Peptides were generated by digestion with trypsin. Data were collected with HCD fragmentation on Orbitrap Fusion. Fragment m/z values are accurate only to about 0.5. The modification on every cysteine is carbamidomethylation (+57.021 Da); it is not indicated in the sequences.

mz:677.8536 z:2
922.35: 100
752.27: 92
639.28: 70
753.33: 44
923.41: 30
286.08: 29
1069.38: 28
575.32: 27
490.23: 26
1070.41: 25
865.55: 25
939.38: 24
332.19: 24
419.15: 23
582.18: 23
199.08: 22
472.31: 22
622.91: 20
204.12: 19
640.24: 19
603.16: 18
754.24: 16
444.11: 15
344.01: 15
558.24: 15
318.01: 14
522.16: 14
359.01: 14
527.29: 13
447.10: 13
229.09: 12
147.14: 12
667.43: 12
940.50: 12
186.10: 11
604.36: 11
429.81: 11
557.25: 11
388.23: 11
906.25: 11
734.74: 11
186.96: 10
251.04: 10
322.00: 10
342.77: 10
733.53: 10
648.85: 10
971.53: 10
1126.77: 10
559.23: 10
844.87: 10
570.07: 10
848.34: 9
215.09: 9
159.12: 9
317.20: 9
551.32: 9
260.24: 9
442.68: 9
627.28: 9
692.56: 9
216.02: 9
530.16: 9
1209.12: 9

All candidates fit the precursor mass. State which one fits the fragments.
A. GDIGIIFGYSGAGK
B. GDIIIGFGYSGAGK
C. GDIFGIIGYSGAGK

Candidate C, GDIFGIIGYSGAGK. Matched fragment ions of the b and y series: 10 for A, 9 for B and 14 for C.

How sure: almost certain
Interpreted peaks: 147.14 y(1) | 186.10 y(2)-18 | 204.12 y(2) | 286.08 b(3) | 332.19 y(4) | 419.15 y(5) | 472.31 b(5)-18 | 490.23 b(5) | 575.32 a(6) | 582.18 y(6) | 603.16 b(6) | 639.28 y(7) | 640.24 y(7)+i | 752.27 y(8) | 753.33 y(8)+i | 848.34 y(9)-17 | 865.55 y(9) | 922.35 y(10) | 923.41 y(10)+i | 1069.38 y(11)